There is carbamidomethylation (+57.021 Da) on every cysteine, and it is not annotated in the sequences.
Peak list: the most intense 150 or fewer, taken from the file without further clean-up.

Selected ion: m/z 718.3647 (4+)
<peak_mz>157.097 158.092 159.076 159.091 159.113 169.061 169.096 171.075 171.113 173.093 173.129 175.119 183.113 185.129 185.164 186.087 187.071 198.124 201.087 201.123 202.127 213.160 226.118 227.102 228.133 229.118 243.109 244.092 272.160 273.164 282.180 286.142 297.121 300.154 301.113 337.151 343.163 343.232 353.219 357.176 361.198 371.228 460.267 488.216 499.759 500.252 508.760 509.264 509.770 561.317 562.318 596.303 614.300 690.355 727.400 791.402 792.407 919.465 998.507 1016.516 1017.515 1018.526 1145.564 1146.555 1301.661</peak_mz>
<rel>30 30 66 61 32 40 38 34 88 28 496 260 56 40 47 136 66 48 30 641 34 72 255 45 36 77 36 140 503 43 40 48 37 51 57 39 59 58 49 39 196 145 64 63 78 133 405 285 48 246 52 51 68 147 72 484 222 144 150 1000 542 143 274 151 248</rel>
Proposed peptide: SLAVLDGAVCVLDANAGVEPQTETVWR (prob. 99%)
Modifications: only the fixed ones | Precursor error: +0.6 ppm | Explained intensity: 92% | Bond coverage: 13 of 26 | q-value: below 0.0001 | From protein: Elongation factor G (fusA, Q5LMR4) | Residues: 106-132 | Organism: Ruegeria pomeroyi
Fragment ions: internal-GV at 157.097; y1-NH3 at 158.092; internal-DA-CO at 159.076; imm(W) at 159.091; internal-AV at 171.113; a2 at 173.129; y1 at 175.119; b2-H2O at 183.113; internal-LA at 185.129; internal-VL-CO at 185.164; internal-AN at 186.087; internal-DA at 187.071; internal-PQ-CO at 198.124; b2 at 201.123; b2 13C at 202.127; internal-VL at 213.160; internal-PQ at 226.118; internal-EP at 227.102; internal-GAV at 228.133; internal-LD at 229.118; internal-NAG at 243.109; internal-DGA at 244.092; b3 at 272.160; b3 13C at 273.164; internal-LDG at 286.142; internal-LDA at 300.154; internal-DAN at 301.113; internal-DGAV at 343.163; a4 at 343.232; b4-H2O at 353.219; internal-LDGA at 357.176; y2 at 361.198; b4 at 371.228; y3 at 460.267; internal-CVLD at 488.216; y8-H2O 2+ at 499.759; y8-NH3 2+ at 500.252; y8 2+ at 508.760; y8 2+ 13C at 509.264; y8 2+ 13C2 at 509.770; y4 at 561.317; y4 13C at 562.318; y10-NH3 2+ at 614.300; y5 at 690.355; b8 at 727.400; y6 at 791.402; y6 13C at 792.407; y7 at 919.465; y8-H2O at 998.507; y8 at 1016.516; y8 13C at 1017.515; y8 13C2 at 1018.526; y9 at 1145.564

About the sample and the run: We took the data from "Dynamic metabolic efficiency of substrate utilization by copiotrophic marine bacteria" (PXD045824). Species listed for the study: Alteromonas macleodii and Ruegeria pomeroyi DSS-3. The sample: strain: DSS-3; material: cells; medium: acetate. Digest: trypsin. Spectra from Orbitrap Fusion.